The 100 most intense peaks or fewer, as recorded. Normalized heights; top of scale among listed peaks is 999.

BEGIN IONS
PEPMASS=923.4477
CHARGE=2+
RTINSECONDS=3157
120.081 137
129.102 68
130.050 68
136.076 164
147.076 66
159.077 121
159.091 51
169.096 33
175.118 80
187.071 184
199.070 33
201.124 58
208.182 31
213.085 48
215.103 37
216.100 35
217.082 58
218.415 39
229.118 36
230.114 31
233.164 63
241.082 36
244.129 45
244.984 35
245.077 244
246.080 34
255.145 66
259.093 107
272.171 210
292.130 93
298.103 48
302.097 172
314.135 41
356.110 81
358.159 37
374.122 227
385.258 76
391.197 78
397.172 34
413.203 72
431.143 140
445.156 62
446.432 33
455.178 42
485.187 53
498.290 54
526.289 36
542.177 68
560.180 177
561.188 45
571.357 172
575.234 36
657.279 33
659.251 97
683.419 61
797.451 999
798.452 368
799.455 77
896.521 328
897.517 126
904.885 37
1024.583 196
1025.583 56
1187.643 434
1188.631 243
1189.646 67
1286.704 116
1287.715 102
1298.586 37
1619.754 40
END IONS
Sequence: DADEEVYQVPESVLPR, probability 99%
PTMs: none; Error: +0.9 ppm; Intensity explained: 79%; Cleavages seen: 12 of 15; Measured neutral mass: 1844.881 Da; Residues whose order the peaks leave open: D1-A2, P10-E11, S12-V13
Fragment ions: imm(Y) 136.08; a2 159.08; y1 175.12; b2 187.07; internal-ES-H2O 199.07; internal-EV-CO 201.12; internal-ES 217.08; internal-EV 229.12; internal-EE-H2O 241.08; internal-DE 245.08; internal-DE isotope 246.08; y2-NH3 255.15; internal-EE 259.09; y2 272.17; internal-YQ 292.13; b3 302.10; internal-PES 314.14; internal-DEE-H2O 356.11; internal-EEV 358.16; internal-DEE 374.12; y3 385.26; internal-VYQ 391.20; internal-VPES 413.20; b4 431.14; internal-ADEE 445.16; internal-PESVL 526.29; b5-H2O 542.18; b5 560.18; b5 isotope 561.19; y5 571.36; b6 659.25; y7 797.45; y7 isotope 798.45; y7 2nd isotope 799.46; y8 896.52; y8 isotope 897.52; y9 1024.58; y9 isotope 1025.58; y10 1187.64; y11 1286.70; y11 isotope 1287.72

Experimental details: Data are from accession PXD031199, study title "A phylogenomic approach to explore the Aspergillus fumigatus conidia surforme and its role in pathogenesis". Conditions of this sample: material: conidial surface peptides (trypsin shaving); medium: potato dextrose agar. Digest: trypsin. For these measurements the instrument was Q Exactive HF.